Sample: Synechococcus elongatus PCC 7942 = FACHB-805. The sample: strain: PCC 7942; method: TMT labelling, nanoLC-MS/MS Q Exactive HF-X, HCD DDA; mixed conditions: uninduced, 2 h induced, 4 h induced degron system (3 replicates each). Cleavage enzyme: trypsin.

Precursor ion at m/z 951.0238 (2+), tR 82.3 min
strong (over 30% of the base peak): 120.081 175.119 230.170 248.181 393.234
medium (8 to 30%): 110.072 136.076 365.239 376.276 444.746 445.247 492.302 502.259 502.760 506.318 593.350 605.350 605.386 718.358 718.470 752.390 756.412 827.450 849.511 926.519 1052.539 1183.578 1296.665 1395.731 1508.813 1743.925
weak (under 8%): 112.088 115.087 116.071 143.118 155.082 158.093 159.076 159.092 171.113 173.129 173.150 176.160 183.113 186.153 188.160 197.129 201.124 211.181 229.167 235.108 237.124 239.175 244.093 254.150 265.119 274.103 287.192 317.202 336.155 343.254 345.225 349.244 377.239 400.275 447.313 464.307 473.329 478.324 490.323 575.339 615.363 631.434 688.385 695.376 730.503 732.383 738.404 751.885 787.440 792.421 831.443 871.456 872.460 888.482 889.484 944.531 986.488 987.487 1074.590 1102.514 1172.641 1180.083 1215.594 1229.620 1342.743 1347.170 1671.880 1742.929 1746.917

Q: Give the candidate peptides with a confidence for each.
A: (tmt)-YLVLMPYSSGVSLSR (confidence 99%)

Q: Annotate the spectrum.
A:
175.12  y1
792.42  y8
1052.54  y10
1183.58  y11
1296.67  y12
1395.73  y13
1508.81  y14
393.23  b1
506.32  b2
605.39  b3
718.47  b4
849.51  b5
158.09  y1-NH3
365.24  a1
478.32  a2
112.09  imm. R-NH3
136.08  imm. Y
230.17  whole tag
Likely co-fragmented peptide: (tmt)-YVTYAVFTGDASILDDRC(cam)LNGLR, charge 3, m/z 950.16; its peaks: y3 345.23, b2 492.30, b3 593.35, y6 732.38, b4 756.41, b5 827.45, y7 888.48, b6 926.52